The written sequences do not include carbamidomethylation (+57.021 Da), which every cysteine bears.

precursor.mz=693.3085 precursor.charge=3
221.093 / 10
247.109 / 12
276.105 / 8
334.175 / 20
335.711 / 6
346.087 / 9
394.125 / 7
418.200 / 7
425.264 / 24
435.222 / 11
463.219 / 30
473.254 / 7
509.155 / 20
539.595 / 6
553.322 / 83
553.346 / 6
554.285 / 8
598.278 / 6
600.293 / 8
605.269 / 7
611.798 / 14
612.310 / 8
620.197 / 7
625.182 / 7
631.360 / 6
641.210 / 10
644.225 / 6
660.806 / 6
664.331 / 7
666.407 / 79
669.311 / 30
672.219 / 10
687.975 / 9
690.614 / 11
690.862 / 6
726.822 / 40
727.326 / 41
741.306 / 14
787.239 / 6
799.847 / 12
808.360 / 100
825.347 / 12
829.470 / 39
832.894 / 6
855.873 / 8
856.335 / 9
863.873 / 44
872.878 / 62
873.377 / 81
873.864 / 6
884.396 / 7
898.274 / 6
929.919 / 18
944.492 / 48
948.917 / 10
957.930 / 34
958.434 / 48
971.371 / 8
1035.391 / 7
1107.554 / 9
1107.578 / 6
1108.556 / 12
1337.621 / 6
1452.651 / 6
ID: no confident match
Neutral mass: 2076.904 Da

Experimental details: The sample was taken from Adineta vaga. Sample details: material: whole animal soluble protein extract. Proteins were digested with trypsin. Mass spectrometer used: timsTOF Pro.